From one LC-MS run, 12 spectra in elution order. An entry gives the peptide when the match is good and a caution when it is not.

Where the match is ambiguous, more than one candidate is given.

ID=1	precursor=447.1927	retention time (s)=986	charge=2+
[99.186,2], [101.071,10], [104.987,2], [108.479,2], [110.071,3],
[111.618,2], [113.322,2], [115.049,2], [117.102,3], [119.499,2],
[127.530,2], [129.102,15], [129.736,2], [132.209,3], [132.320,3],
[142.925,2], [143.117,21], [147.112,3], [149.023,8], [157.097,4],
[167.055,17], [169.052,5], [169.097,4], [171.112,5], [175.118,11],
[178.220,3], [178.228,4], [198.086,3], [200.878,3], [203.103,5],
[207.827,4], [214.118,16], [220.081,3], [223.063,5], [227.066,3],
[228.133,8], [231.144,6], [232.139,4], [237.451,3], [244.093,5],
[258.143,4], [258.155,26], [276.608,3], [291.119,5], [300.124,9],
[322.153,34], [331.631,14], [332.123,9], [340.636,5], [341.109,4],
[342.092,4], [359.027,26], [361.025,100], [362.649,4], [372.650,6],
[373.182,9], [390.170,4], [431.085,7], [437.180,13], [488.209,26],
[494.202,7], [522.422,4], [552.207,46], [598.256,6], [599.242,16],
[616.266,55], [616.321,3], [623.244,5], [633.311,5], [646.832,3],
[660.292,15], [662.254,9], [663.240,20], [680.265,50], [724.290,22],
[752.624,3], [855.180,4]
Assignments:
mz,ion
616.266,y5-CH4SO
680.265,y5
552.207,y4
322.153,y2
488.209,y4-CH4SO
258.155,y2-CH4SO
663.240,y5-NH3
214.118,b3
331.631,y5-H2O++
437.180,y3
175.118,y1
101.071,imm. Q
332.123,y5-NH3++
373.182,y3-CH4SO
662.254,y5-H2O
340.636,y5++
390.170,y6++
276.608,y4++
115.049,b2
First choice: GGVQDDM(ox)R [firm]
Measured neutral mass: 892.371 Da; Peptide ends: one end was not made by the enzyme

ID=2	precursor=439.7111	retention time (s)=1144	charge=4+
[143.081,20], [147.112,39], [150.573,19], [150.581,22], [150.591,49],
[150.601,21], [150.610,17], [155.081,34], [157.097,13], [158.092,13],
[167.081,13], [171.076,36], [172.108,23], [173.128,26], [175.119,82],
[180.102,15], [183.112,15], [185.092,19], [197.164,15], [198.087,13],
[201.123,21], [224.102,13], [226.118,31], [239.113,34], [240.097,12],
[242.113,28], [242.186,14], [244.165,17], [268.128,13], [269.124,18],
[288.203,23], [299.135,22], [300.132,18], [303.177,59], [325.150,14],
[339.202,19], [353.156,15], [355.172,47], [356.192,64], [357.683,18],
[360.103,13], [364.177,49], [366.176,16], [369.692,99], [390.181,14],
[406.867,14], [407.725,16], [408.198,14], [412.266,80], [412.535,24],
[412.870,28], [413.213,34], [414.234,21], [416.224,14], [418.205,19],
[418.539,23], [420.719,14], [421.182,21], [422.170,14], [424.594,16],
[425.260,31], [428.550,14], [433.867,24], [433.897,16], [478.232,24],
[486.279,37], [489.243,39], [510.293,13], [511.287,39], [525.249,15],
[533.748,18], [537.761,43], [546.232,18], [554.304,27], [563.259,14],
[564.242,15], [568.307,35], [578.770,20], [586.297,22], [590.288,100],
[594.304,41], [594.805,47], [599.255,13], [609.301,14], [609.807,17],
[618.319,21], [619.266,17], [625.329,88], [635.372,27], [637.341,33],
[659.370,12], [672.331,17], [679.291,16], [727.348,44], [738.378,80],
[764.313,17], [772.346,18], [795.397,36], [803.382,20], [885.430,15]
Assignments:
mz,ion
590.288,y5
175.119,y1
364.177,y6++
355.172,y6-H2O++
727.348,y6
489.243,y4
478.232,y8++
418.205,y3
339.202,b3-NH3
533.748,y9-H2O++
672.331,b6
242.186,b2
420.719,y7++
158.092,y1-NH3
First choice: KLNSNDEDIHTANER [firm]
Measured neutral mass: 1754.815 Da; Peptide ends: one end was not made by the enzyme

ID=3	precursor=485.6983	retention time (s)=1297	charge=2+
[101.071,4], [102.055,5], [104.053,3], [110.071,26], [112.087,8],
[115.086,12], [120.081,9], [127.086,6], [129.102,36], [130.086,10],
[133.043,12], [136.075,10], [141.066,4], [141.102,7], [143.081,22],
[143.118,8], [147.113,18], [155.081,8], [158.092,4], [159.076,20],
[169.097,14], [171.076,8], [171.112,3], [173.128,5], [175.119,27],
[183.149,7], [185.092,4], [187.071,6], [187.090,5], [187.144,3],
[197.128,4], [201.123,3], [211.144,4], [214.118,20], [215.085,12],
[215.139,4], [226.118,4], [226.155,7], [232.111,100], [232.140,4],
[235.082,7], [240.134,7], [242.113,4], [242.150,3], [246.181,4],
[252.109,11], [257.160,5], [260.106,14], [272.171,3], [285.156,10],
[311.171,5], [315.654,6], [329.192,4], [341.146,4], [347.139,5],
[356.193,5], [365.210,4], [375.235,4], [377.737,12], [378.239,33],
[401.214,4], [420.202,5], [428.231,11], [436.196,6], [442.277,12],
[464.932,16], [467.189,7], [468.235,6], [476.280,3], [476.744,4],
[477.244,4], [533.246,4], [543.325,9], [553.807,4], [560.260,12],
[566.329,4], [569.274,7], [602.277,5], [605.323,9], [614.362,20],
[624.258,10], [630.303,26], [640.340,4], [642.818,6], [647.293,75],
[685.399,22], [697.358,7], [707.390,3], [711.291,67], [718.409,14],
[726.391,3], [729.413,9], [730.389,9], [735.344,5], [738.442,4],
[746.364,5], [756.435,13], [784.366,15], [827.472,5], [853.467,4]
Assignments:
mz,ion
232.111,a2
647.293,y7-CH4SO
711.291,y7
175.119,y1
260.106,b2
133.043,a1
560.260,y6-CH4SO
624.258,y6
112.087,imm. R-NH3
347.139,b3
420.202,y4
746.364,y8-CH4SO
158.092,y1-NH3
232.140,y2
104.053,imm. M
First choice: C(cam)VSGM(ox)GMGR [fair]; C(cam)VSGMGM(ox)GR [speculative]
Localization is not certain.
Measured neutral mass: 969.382 Da

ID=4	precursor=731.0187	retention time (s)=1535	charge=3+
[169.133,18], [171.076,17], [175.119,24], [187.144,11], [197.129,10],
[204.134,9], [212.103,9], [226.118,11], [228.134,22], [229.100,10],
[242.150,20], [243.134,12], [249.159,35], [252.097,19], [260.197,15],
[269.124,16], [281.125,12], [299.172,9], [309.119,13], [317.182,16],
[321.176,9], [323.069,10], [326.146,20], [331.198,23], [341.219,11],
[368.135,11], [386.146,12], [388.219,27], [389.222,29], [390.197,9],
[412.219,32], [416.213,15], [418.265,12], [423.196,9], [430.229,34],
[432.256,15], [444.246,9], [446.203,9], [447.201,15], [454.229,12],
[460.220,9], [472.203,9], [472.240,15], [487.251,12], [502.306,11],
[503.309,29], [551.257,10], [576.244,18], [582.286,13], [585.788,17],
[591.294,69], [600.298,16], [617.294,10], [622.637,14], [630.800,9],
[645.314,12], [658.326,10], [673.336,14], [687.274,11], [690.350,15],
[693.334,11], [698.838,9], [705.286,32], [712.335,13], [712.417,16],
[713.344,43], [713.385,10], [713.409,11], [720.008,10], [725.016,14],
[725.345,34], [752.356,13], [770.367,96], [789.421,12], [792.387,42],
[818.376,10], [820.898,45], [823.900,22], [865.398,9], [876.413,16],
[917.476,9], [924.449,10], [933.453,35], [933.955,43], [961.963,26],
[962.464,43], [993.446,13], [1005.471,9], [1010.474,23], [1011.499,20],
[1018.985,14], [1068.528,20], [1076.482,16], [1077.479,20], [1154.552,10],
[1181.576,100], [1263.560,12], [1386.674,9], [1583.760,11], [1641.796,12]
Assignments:
mz,ion
1181.576,y12
770.367,y8
591.294,y12++
820.898,y17++
933.955,y19++ M+1
713.344,y7
962.464,y20++ M+1
792.387,y16++
933.453,y19++
430.229,y4
725.345,precursor-NH3+++
412.219,y4-H2O
961.963,y20++
1010.474,b11
242.150,internal P(ox)K
1011.499,y10
1068.528,y11
326.146,b4
252.097,b3-NH3
171.076,internal P(ox)G
876.413,y18-NH3++
269.124,b3
600.298,y6
317.182,y3
1018.985,y21++
725.016,precursor-H2O+++
309.119,b4-NH3
582.286,internal P(ox)GP(ox)KGP(ox)
993.446,b11-NH3
487.251,y5
1583.760,y16
693.334,y14++
226.118,internal PQ
924.449,y19-H2O++
551.257,b6
423.196,b5
212.103,internal PN
204.134,y2
299.172,y3-H2O
First choice: GPNGPQGPTGFP(ox)GP(ox)KGP(ox)P(ox)GP(ox)P(ox)GK [fair]
Measured neutral mass: 2190.034 Da

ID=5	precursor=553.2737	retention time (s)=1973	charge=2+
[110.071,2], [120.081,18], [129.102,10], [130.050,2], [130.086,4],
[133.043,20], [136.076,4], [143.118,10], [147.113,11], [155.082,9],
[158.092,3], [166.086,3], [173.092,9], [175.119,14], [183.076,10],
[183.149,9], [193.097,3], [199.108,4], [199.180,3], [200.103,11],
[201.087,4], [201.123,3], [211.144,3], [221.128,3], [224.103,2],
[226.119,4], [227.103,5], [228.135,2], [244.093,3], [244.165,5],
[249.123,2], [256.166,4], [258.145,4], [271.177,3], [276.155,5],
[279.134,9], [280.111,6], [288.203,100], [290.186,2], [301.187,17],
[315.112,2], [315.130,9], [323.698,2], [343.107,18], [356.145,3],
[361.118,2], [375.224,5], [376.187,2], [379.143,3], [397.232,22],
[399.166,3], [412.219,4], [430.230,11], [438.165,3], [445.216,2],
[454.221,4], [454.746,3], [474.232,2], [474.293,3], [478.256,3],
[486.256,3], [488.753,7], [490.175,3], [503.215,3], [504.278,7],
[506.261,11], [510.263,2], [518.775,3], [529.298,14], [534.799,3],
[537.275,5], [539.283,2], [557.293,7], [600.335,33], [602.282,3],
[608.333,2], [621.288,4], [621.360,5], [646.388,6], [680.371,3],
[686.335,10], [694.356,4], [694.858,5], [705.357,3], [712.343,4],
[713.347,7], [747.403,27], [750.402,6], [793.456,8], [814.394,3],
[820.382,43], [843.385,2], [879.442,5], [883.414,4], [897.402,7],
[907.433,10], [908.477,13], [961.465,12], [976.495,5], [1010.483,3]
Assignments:
mz,ion
120.081,imm. F
147.113,y1
129.102,y1-H2O
488.753,y8++
750.402,y6
276.155,y2
976.495,y8
227.103,b2
375.224,y3
621.360,y5
879.442,y7
258.145,y2-H2O
130.086,y1-NH3
199.108,a2
356.145,b3
474.293,y4
First choice: EPEEFVVEK [good]
Measured neutral mass: 1104.533 Da; Peptide ends: one end was not made by the enzyme

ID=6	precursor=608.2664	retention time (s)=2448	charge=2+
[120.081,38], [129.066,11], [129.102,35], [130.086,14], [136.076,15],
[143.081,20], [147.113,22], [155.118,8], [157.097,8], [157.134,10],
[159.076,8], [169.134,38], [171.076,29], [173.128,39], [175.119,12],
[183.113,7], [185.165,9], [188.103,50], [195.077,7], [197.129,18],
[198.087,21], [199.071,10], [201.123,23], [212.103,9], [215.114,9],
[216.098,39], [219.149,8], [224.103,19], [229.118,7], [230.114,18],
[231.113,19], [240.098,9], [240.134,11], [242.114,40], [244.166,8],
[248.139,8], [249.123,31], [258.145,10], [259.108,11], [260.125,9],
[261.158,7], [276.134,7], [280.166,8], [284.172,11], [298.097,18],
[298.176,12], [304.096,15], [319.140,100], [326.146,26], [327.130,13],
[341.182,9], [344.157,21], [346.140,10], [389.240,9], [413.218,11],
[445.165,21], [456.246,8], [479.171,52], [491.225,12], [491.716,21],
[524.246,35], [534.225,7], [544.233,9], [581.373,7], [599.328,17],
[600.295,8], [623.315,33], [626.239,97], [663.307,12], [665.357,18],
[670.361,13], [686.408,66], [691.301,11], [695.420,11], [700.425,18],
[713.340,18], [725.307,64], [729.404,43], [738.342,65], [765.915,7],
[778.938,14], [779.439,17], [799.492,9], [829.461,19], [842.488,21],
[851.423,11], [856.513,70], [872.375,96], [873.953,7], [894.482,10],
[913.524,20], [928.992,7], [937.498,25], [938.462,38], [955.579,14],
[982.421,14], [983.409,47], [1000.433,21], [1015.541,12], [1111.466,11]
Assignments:
mz,ion
319.140,y2
626.239,y4
872.375,y6
725.307,y5
479.171,y3
188.103,a2
983.409,y7-NH3
216.098,b2
120.081,imm. F
326.146,b3-H2O
445.165,internal FC(cam)H
1000.433,y7
344.157,b3
198.087,b2-H2O
136.076,imm. Y
327.130,b3-NH3
491.225,b4
199.071,b2-NH3
544.233,internal VFC(cam)H
First choice: NTQFVFC(cam)HY [firm]
Measured neutral mass: 1214.518 Da; Peptide ends: one end was not made by the enzyme

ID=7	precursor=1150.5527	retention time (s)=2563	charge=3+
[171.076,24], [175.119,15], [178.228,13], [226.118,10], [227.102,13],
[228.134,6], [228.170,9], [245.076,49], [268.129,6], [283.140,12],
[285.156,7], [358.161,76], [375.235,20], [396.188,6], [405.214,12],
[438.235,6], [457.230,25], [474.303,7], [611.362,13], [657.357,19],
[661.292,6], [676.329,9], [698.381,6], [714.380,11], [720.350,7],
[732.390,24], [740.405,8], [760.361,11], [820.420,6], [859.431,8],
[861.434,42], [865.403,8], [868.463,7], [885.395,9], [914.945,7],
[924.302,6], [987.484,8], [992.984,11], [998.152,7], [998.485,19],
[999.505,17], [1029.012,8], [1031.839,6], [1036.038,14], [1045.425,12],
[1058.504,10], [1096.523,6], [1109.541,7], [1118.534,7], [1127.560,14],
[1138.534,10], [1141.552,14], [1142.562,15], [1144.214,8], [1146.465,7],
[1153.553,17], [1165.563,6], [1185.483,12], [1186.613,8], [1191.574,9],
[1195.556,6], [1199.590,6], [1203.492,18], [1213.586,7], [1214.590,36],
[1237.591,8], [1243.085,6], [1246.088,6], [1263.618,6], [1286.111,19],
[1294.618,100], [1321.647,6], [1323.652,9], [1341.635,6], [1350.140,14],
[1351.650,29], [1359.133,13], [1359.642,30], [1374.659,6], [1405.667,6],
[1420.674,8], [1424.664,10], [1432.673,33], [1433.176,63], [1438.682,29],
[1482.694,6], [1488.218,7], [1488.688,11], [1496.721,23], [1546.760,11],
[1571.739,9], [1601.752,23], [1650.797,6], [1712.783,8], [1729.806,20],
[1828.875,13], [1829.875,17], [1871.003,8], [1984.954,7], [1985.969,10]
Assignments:
mz,ion
1294.618,y23++
358.161,b3
1433.176,y25++ M+1
245.076,b2
861.434,b7
1214.590,y10
1432.673,y25++
1359.642,y24++ M+1
1351.650,y11
1438.682,y12
457.230,b4
732.390,b6
1496.721,y26++
1601.752,y13
1729.806,y14
375.235,y3
1286.111,y23-NH3++
998.485,b9-NH3
1829.875,y15 M+1
999.505,y8
1153.553,y20++
175.119,y1
1127.560,y9
1350.140,y24-H2O++
227.102,internal EP
611.362,y5
1828.875,y15
1359.133,y24++
405.214,internal KFE
283.140,internal PGQ
992.984,y17++
714.380,b6-H2O
1985.969,y17 M+1
228.170,internal VK
676.329,y11++
1420.674,y12-H2O
865.403,y14++
740.405,y6
1712.783,y14-NH3
1144.214,precursor-H2O+++
868.463,y7
1109.541,y9-H2O
1984.954,y17
474.303,y4
914.945,y15++
1488.218,y26-NH3++
1246.088,y22++
228.134,internal VQ
First choice: DELVKFEPGQSYAGVVQYSHSQMQEHVSLR picked at isotope +1 [good]
Measured neutral mass: 3448.636 Da (M+1 peak)

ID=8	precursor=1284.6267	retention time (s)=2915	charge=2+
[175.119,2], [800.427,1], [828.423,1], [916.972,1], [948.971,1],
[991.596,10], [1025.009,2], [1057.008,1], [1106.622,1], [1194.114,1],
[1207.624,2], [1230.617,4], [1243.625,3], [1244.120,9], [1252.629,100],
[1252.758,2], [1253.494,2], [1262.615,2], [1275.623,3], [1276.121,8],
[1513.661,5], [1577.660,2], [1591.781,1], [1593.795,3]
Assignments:
mz,ion
1252.629,precursor-CH4SO++
991.596,y8
1276.121,precursor-NH3++
1513.661,b13-CH4SO
1275.623,precursor-H2O++
1593.795,y13
1577.660,b13
175.119,y1
1025.009,y17-CH4SO++
1106.622,y9
916.972,y15-CH4SO++
828.423,b7
800.427,a7
948.971,y15++
1057.008,y17++
First choice: TKPESERM(ox)PC(cam)TEDYLSLILNR [good]; TKPESERMP(ox)C(cam)TEDYLSLILNR [speculative]
Localization is not certain.
Measured neutral mass: 2567.239 Da; Peptide ends: one end was not made by the enzyme

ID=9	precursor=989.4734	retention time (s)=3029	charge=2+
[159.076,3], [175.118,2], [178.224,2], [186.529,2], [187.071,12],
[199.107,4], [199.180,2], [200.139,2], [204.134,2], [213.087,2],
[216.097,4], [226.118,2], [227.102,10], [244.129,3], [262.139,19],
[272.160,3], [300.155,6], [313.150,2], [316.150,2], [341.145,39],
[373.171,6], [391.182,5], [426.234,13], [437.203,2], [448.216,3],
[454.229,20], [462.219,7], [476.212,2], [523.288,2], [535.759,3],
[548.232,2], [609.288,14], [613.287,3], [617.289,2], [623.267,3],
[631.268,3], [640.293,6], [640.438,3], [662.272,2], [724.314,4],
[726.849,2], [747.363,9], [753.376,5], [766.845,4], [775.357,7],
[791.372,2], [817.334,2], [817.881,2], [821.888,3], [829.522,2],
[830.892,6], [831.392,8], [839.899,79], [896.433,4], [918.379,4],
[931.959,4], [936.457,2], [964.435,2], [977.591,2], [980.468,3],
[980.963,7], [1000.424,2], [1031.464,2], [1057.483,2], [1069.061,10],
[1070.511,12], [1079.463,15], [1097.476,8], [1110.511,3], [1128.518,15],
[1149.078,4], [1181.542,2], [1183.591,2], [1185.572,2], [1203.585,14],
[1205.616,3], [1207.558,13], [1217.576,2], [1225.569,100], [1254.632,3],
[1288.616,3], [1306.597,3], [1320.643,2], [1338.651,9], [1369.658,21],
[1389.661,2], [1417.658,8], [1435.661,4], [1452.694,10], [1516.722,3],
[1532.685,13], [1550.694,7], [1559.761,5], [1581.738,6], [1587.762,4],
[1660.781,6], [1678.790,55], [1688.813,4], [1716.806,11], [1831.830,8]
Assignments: no assignments
First choice: none found
Measured neutral mass: 1976.932 Da

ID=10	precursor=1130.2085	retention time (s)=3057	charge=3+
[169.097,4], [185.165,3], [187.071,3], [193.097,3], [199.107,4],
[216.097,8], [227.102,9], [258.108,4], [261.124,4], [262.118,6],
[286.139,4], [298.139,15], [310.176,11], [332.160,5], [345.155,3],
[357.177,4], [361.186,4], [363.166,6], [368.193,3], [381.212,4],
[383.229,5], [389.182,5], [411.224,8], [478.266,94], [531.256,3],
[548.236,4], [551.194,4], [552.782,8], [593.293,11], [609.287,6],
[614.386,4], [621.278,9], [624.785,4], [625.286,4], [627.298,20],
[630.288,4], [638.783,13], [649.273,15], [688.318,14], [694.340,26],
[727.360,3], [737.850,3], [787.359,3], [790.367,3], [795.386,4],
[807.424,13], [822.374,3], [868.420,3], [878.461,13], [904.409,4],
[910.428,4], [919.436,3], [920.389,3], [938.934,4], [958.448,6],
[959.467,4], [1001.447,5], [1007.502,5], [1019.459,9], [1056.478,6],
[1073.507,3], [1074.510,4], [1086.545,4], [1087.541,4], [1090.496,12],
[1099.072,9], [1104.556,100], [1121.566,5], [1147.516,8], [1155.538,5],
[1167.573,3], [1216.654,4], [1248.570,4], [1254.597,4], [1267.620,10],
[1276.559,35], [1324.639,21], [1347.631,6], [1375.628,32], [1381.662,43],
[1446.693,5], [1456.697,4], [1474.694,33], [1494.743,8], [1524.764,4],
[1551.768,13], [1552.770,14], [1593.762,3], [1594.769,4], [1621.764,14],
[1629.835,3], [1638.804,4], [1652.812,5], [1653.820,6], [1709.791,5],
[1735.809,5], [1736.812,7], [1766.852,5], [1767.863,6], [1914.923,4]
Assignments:
mz,ion
1104.556,y10
478.266,y4
1381.662,y13
1276.559,b13
1474.694,b15
1375.628,b14
694.340,y6
1324.639,y12
627.298,internal PEAITD
298.139,internal PEA
649.273,b6
1621.764,b16
688.318,b14++
1552.770,y15 M+1
878.461,y8
638.783,b13++
1551.768,y15
807.424,y7
1090.496,b11
310.176,y2
593.293,y5
1267.620,y11
1019.459,b10
621.278,a6
227.102,internal PE
1147.516,b12
216.097,internal NT
1494.743,y14
552.782,y10++
411.224,internal PEAI
1736.812,b17 M+1
1347.631,a14
363.166,internal FNT
1767.863,y17 M+1
1653.820,y16 M+1
262.118,internal FN
332.160,internal PAY
1766.852,y17
1001.447,b10-H2O
1652.812,y16
1735.809,b17
1007.502,y9
1446.693,a15
258.108,internal AGE
1087.541,y10-H2O M+1
169.097,internal PA
938.934,b19-NH3++
1594.769,a16 M+1
286.139,internal GEV
1248.570,a13
1086.545,y10-H2O
381.212,y3
261.124,internal YP
357.177,internal VAGE
361.186,internal VFN
1456.697,b15-H2O
199.107,internal PE-CO
345.155,internal FNT-H2O
1593.762,a16
920.389,b9
193.097,a2
737.850,b15++
187.071,internal GE
First choice: GYSFGHPSSVAGEVVFNTGLGGYPEAITDPAYK picked at isotope +1 [good]; GYSFGHPSSVAGEVVFN(deam)TGLGGYPEAITDPAYK [speculative]
A deamidated peptide is hard to tell from a heavier isotope of the unmodified one.
Measured neutral mass: 3387.604 Da (M+1 peak)

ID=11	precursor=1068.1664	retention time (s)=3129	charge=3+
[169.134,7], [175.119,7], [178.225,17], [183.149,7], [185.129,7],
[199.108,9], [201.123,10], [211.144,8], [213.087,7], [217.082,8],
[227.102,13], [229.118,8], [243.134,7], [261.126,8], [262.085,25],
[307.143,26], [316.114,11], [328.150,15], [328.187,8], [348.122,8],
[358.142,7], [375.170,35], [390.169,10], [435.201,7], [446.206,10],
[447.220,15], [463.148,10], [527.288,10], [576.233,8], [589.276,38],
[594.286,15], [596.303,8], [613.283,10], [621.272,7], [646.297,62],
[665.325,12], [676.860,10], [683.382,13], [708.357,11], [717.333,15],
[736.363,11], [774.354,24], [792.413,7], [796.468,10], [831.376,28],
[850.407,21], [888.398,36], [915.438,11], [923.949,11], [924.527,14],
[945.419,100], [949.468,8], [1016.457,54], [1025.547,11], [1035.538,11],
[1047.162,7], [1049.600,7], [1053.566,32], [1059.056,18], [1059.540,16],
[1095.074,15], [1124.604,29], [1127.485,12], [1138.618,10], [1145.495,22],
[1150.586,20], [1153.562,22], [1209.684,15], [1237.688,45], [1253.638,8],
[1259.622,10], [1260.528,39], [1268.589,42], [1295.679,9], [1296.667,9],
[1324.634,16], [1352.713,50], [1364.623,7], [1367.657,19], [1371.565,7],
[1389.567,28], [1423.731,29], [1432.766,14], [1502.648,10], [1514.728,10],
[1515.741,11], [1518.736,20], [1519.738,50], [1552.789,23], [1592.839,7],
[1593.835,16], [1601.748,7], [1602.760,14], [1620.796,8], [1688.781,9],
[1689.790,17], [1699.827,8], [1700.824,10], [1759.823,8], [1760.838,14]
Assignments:
mz,ion
945.419,y12
646.297,y7
1016.457,y13
1352.713,b12
1237.688,b11
1260.528,y15
589.276,y6
888.398,y11
1053.566,b9
1124.604,b10
831.376,y10
1389.567,y16
307.143,y2
774.354,y9
1552.789,b14
1145.495,y14
717.333,y8
924.527,b8
683.382,b6
1127.485,y14-H2O
316.114,internal DAE
201.123,internal DL-CO
1700.824,b15 M+1
463.148,internal DAEM(ox)
796.468,b7
1502.648,y17
390.169,internal EM(ox)L
676.860,b12++
328.187,b3
1699.827,b15
261.126,internal M(ox)L
229.118,internal DL
348.122,internal AEM(ox)
435.201,y4
243.134,internal LE
1371.565,y16-H2O
185.129,internal LA
First choice: VDLAQRLQEALDAEM(ox)LEDEAGGGGAGPGGAC(cam)K picked at isotope +1 [firm]
Measured neutral mass: 3201.477 Da (M+1 peak)

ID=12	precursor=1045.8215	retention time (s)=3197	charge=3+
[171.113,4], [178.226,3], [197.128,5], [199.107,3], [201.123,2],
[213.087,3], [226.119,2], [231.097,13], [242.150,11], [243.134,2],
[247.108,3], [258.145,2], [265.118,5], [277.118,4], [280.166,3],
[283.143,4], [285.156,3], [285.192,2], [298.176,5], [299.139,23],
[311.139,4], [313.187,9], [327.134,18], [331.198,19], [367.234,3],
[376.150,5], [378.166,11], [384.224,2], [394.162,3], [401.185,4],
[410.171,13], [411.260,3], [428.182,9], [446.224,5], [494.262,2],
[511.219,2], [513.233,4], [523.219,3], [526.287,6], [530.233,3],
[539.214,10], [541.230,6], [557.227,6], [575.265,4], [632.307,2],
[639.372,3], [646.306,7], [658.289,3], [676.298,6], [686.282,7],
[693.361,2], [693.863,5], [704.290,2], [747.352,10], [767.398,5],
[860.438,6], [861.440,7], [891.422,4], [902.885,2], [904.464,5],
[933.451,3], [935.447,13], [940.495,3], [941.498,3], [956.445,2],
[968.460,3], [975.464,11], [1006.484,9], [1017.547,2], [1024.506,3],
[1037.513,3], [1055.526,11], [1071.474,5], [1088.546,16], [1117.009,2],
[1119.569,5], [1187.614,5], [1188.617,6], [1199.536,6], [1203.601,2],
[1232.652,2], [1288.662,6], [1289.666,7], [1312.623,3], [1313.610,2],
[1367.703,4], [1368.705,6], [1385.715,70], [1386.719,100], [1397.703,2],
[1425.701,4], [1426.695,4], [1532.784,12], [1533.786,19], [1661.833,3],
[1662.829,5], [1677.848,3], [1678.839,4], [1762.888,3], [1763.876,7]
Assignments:
mz,ion
1199.536,b10
1071.474,b9
904.464,y8
1426.695,b12 M+1
1425.701,b12
1312.623,b11
968.460,y17++
1017.547,y9
258.145,y2-H2O
956.445,b8
1397.703,a12
First choice: SRYGESYLDQILN(deam)GM(ox)DEELGSLEELEK picked at isotope +1 [tentative]; SRYGESYLDQILNGM(ox)DEELGSLEELEK picked at isotope +2 [speculative]
A deamidated peptide is hard to tell from a heavier isotope of the unmodified one.
Measured neutral mass: 3134.443 Da (M+1 peak)

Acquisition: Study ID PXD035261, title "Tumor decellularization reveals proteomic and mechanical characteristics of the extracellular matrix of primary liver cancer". Source organism: Homo sapiens. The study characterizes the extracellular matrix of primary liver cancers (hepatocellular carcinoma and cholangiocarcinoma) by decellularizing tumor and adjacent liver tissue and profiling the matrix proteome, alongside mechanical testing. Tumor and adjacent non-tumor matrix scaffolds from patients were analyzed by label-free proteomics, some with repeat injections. The protein sample was treated with trypsin for digestion. Fragmentation by HCD; spectra measured on Orbitrap Fusion Lumos.